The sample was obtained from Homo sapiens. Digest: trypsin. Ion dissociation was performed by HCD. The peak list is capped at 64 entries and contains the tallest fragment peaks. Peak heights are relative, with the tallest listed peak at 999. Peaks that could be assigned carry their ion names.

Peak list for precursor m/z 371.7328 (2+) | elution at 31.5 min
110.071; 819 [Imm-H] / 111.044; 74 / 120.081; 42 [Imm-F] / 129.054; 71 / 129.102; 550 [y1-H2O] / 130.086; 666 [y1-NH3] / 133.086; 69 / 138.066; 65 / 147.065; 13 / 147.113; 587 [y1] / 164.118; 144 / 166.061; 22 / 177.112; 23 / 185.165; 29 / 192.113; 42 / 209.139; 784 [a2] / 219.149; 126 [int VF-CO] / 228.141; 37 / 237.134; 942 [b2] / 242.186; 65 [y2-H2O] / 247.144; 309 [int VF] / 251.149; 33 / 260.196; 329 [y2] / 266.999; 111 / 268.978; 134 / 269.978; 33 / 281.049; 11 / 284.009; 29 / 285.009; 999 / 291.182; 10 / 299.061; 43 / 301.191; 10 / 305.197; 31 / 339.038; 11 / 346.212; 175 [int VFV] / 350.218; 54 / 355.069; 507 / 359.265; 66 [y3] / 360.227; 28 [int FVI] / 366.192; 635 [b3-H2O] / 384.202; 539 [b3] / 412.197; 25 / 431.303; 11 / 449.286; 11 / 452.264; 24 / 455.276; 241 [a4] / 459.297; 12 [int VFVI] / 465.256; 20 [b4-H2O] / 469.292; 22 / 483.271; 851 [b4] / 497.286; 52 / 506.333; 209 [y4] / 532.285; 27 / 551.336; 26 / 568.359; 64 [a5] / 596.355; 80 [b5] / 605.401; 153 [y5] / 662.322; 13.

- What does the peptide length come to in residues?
  It contains 6 residues.

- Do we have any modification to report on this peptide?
  No reportable modification.

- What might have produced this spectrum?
  HVFVIK
Certainty: good, 95%

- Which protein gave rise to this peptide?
  DNA helicase MCM9 (MCM9, Q9NXL9), residues 152 to 157 (other genes whose proteins hold it: 1).

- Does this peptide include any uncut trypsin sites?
  No.